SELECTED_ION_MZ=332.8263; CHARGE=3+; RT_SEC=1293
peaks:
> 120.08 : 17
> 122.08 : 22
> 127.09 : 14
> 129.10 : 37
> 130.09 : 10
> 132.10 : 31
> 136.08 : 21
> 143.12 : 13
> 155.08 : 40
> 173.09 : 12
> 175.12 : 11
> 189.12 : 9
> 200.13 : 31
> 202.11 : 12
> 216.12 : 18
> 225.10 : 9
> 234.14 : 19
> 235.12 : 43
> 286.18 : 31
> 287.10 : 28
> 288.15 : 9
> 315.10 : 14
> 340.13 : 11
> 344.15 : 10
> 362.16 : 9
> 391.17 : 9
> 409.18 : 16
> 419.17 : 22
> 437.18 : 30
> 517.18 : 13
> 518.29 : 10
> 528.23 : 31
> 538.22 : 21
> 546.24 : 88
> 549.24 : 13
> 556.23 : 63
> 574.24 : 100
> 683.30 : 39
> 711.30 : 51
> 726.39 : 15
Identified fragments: b5 (574.24); a5 (546.24); b5-H2O (556.23); b6 (711.30); b2 (235.12); a6 (683.30); y1 (132.10); y3 (286.18); b4 (437.18); b4-H2O (419.17); a4 (409.18); int DSH (340.13); int SHH-H2O (344.15); int SHH (362.16); y2 (189.12)
First choice: HPDSHHPGL, 0.99
Modifications: none; Formula: C43H61N15O13; Theoretical neutral mass: 995.4573 Da; Mass error: -0.3 ppm; Backbone bonds with an ion: 6 of 8; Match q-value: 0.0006; Protein match: Endothelial transcription factor GATA-2 (GATA2, P23769); Location: 21-29; Order not shown by the fragments: H1-P2, D3-S4

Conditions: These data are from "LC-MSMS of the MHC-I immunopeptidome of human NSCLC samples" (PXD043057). Biological source: Homo sapiens. Proteogenomic study of the MHC class I immunopeptidome of primary non-small cell lung cancer tumors, using sample-specific RNA-seq databases to identify MHC I-associated peptides and classify them as mutated or unmutated tumor antigens. All runs are tumor samples from individual patients, some injected twice, with no treatment or control groups. Conditions of this sample: material: lung tumor tissue; clinical group: non-small cell lung carcinoma; extract: MHC class I immunoprecipitation (W6/32), eluted peptides. The spectra come from peptides that were not subjected to protease digestion. The peptides were measured on orbitrap.